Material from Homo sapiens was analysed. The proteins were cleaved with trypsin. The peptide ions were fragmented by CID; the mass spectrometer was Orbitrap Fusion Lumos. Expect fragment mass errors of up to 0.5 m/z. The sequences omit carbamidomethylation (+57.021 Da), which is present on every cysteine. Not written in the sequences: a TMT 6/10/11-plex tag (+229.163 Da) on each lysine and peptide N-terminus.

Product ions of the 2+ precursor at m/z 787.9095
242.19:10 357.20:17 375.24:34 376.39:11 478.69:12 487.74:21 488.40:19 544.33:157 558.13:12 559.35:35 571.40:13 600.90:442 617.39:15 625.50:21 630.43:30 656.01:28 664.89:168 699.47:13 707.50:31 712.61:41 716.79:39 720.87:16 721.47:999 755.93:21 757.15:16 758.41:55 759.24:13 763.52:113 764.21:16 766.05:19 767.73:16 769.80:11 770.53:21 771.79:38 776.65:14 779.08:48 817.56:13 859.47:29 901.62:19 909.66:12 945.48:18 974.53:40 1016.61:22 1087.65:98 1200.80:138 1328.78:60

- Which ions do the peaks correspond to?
  y3 375.24
y9 1016.61
b3 559.35
b4 630.43
b5 758.41
b6 859.47
b7 974.53
b8 1087.65
b9 1200.80
b10 1328.78
precursor-H2O++ 779.08
y3 M+1 376.39
b5 M+1 759.24

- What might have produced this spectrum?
  DDVAQTDLLQID [0.99]

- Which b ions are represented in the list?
  b3, b4, b5, b6, b7, b8, b9 and b10.

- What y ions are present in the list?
  y3 and y9.

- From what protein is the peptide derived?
  Amino acid transporter heavy chain SLC3A2 (SLC3A2, P08195), residues 270 to 281.